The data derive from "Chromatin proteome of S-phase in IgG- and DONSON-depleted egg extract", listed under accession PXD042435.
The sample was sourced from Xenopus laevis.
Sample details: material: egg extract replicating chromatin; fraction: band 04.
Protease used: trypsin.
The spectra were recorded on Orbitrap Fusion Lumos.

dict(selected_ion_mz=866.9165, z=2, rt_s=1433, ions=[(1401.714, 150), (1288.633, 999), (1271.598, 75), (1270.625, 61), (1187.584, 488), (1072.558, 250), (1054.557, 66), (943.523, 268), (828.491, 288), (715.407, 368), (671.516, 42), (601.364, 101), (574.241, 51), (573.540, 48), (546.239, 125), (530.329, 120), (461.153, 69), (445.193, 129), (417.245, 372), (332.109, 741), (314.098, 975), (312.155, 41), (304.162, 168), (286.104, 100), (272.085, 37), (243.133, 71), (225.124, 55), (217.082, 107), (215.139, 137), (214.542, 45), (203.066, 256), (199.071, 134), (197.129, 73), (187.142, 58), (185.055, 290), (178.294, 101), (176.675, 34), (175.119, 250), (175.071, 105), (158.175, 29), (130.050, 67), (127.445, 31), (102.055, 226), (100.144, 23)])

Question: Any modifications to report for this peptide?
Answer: No reportable modification.

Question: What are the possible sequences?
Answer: DSEITDEDINAILER 0.99

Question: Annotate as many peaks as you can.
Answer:
mz,ion
1288.633,y11+
314.098,b3-H2O+
332.109,b3+
1187.584,y10+
417.245,y3+
715.407,y6+
185.055,b2-H2O+
828.491,y7+
943.523,y8+
203.066,b2+
1072.558,y9+
175.119,y1+
102.055,imm. E
304.162,y2+
1401.714,y12+
215.139,internal-IT
199.071,internal-SE-H2O
445.193,b4+
546.239,b5+
530.329,y4+
217.082,internal-SE
175.071,a2+
601.364,y5+
1271.598,y11-NH3+
197.129,internal-IT-H2O
243.133,internal-EI
461.153,internal-TDED
1054.557,y9-H2O+
1270.625,y11-H2O+
187.142,internal-IT-CO
225.124,internal-EI-H2O

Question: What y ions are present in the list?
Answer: y1, y2, y3, y4, y5, y6, y7, y8, y9, y10, y11 and y12.

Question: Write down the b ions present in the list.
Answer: b2, b3, b4 and b5.

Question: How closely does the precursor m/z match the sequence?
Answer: We calculate m/z 866.9154, so the error is +1.2 ppm.